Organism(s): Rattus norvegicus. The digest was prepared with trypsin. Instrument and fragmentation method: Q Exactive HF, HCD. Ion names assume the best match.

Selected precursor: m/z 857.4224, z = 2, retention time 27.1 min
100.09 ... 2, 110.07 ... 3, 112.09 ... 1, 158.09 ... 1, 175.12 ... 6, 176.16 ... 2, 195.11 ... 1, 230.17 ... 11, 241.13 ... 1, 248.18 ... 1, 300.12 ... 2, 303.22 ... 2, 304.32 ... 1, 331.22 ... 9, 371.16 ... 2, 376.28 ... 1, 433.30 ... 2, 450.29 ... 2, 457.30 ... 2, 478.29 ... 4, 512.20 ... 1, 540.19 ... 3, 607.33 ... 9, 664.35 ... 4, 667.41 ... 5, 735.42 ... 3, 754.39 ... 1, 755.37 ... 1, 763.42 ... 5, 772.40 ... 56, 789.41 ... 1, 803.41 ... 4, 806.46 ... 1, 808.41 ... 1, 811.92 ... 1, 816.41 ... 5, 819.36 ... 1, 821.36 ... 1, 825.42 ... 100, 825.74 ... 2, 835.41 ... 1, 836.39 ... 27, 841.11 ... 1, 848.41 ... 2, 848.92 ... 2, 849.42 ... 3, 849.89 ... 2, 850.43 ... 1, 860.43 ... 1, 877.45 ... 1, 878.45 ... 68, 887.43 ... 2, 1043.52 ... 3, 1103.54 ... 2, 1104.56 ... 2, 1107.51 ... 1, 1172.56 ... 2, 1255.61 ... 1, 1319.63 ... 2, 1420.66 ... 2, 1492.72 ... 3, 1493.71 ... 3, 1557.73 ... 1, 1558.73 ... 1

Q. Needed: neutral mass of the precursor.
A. 1712.830 Da, i.e. (m/z − 1.00728) × 2.

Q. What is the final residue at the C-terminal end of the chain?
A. Arginine (R)

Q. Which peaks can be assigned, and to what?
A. 112.09 imm. R-NH3 | 158.09 y1-NH3+ | 175.12 y1+ | 230.17 intact tag | 303.22 a1+ | 331.22 b1+ | 450.29 a2+ | 478.29 b2+ | 607.33 b3+ | 664.35 b4+ | 735.42 a5+ | 763.42 b5+ | 772.40 y7-CH4SO+ | 819.36 y7-NH3+ | 825.42 precursor-CH4SO++ | 836.39 y7+ | 848.41 precursor-H2O++ | 860.43 b6-H2O+ | 878.45 b6+ | 1043.52 y10-CH4SO+ | 1107.51 y10+ | 1172.56 y11-CH4SO+ | 1319.63 y12-CH4SO+

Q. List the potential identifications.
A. (tmt)-TFEGVDPQTTSM(ox)R, probability 0.99

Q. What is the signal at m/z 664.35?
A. m/z 664.35 is labelled b4+, which refers to the first 4 residues (TFEG), charge 1+.

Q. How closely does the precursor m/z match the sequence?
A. With a calculated m/z of 857.4194, the error comes to +3.5 ppm.